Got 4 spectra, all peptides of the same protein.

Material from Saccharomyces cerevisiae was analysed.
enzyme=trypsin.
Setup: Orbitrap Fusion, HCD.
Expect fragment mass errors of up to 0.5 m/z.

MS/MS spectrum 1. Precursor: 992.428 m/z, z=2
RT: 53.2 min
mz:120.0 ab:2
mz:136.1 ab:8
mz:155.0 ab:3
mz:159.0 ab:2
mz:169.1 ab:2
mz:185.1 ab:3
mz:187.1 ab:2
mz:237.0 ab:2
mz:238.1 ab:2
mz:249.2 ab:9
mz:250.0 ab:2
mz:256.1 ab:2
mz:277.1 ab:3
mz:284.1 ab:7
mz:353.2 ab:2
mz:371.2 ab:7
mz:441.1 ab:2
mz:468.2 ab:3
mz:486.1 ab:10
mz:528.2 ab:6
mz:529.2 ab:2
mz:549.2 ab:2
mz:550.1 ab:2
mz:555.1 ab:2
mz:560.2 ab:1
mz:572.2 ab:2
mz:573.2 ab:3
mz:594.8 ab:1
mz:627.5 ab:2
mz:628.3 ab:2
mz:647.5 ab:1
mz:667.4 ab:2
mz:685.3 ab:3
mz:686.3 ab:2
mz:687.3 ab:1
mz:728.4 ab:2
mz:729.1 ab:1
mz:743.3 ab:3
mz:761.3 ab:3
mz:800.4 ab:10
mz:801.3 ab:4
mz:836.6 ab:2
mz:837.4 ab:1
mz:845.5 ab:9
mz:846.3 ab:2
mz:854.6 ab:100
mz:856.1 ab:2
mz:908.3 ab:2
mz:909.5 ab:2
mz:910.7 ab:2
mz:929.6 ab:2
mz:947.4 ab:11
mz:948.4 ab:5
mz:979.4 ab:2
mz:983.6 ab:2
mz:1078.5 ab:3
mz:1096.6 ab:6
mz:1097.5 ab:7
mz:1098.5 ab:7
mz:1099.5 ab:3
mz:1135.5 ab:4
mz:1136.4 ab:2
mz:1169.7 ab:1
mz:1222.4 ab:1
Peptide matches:
  YLPGESDSGMFGGNSNWR[Label:13C(6)15N(4)] (0.99)
Peak annotations:
ion	m/z
y1+	185.1
a2+	249.2
b2+	277.1
y2+	371.2
y3-NH3+	468.2
y6+	743.3
y7+	800.4
y7+ 13C	801.3
y16-H2O++	845.5
y16++	854.6
y8+	947.4
y8+ 13C	948.4
y9+	1078.5
y10+	1135.5
y10+ 13C	1136.4

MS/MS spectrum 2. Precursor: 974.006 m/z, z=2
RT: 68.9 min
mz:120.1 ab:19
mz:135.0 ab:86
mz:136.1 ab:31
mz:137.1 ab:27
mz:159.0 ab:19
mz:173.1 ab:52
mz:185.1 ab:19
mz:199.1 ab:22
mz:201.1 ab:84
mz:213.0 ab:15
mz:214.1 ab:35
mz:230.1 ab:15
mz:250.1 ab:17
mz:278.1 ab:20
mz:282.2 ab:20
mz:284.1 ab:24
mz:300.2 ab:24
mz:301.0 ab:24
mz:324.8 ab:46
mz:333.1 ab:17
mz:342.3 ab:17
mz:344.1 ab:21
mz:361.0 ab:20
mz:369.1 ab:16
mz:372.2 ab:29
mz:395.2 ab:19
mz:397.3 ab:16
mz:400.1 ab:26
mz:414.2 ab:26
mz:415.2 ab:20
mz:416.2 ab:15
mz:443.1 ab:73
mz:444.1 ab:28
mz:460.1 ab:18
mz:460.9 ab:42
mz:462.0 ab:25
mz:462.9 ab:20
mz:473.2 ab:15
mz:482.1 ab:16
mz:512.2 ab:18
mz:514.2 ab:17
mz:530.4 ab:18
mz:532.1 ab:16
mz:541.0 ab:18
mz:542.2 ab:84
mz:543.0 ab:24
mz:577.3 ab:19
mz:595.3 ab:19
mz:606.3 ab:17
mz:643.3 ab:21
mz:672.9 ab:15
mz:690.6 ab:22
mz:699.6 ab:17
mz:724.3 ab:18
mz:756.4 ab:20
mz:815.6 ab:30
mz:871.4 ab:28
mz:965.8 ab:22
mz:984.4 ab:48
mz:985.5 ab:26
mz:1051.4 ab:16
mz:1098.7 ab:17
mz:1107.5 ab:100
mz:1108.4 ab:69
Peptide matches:
  SLVNYTATILDLTEEEK[Label:13C(6)15N(2)] (0.99)
Peak annotations:
ion	m/z
Imm-Y	136.1
a2+	173.1
b2+	201.1
b3-H2O+	282.2
y2+	284.1
b3+	300.2
y3-H2O+	395.2
b4-NH3+	397.3
b4+	414.2
y4+	542.2
b5+	577.3
y5+	643.3
y6+	756.4
y7+	871.4
y8+	984.4
y8+ 13C	985.5

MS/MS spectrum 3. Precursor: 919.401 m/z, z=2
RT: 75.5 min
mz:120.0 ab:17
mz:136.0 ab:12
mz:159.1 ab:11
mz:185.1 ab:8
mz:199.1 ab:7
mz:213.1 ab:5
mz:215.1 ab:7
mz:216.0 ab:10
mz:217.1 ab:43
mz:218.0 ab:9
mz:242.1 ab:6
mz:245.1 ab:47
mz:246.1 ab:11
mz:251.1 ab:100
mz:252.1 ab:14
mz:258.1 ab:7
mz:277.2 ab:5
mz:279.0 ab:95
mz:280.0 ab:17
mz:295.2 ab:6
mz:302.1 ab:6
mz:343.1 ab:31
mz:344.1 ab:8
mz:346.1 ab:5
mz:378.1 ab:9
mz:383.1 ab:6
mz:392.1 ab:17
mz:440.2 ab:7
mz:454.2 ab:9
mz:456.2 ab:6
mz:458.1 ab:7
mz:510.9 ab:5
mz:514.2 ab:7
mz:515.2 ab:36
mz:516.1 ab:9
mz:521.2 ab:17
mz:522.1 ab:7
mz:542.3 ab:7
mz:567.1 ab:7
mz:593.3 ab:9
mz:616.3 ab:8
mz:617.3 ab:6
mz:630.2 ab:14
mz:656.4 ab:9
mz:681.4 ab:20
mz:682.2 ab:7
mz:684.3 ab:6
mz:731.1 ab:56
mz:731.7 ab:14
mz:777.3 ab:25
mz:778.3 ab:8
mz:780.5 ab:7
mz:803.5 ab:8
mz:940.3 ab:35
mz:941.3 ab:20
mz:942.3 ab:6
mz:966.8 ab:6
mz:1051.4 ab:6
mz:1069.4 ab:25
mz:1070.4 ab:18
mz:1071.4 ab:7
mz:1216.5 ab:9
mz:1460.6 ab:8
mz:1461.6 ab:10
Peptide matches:
  DYVPFFEYFDGDTGR[Label:13C(6)15N(4)] (0.99)
Peak annotations:
ion	m/z
Imm-F	120.0
Imm-Y	136.0
y1+	185.1
y2+	242.1
a2+	251.1
b2+	279.0
y3+	343.1
b3+	378.1
y4-H2O+	440.2
y4+	458.1
y5+	515.2
y5+ 13C	516.1
y6+	630.2
y11++	682.2
y12++	731.1
y7+	777.3
y7+ 13C	778.3
y13++	780.5
y8+	940.3
y8+ 13C	941.3
y9-H2O+	1051.4
y9+	1069.4
y9+ 13C	1070.4
y10+	1216.5
y12+	1460.6

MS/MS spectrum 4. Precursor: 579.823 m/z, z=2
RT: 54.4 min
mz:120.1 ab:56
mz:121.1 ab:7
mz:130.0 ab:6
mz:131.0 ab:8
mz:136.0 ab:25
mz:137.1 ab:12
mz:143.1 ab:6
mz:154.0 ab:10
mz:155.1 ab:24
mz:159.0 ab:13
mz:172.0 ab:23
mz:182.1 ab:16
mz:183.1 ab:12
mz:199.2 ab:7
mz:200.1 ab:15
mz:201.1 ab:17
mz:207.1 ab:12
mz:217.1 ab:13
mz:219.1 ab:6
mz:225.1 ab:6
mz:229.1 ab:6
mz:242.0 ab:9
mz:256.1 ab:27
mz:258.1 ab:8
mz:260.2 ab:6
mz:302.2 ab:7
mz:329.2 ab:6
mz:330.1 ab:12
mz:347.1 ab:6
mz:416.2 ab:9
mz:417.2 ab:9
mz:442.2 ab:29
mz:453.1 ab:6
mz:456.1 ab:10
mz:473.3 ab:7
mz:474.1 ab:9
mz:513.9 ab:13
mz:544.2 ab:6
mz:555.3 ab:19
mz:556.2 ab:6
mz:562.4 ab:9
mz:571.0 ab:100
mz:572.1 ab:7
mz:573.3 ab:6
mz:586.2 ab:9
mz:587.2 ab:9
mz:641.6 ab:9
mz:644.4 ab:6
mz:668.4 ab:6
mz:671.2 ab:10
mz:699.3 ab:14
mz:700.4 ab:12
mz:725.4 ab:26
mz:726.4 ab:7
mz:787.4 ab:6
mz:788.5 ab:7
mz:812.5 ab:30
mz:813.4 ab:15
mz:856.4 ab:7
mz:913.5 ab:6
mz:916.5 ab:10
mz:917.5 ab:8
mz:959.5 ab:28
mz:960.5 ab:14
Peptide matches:
  QAFSGLLWTK[Label:13C(6)15N(2)] (0.99)
Peak annotations:
ion	m/z
Imm-F	120.1
y1+	155.1
Imm-W	159.0
a2+	172.0
b2-H2O+	182.1
b2+	200.1
y2+	256.1
b3-H2O+	329.2
b3-NH3+	330.1
b3+	347.1
b4-H2O+	416.2
y3+	442.2
b5-H2O+	473.3
b5-NH3+	474.1
y4+	555.3
y4+ 13C	556.2
p-H2O++	571.0
y5+	668.4
b7-H2O+	699.3
y6+	725.4
y6+ 13C	726.4
y7+	812.5
y7+ 13C	813.4
y8+	959.5
y8+ 13C	960.5

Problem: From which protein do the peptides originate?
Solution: Uncharacterized protein YMR196W (YMR196W, Q04336).

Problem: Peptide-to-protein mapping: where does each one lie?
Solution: QAFSGLLWTK (416-425), YLPGESDSGMFGGNSNWR (809-826), DYVPFFEYFDGDTGR (908-922), SLVNYTATILDLTEEEK (984-1000).

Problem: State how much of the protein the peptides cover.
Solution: They account for 60 of the protein's 1088 residues (6%).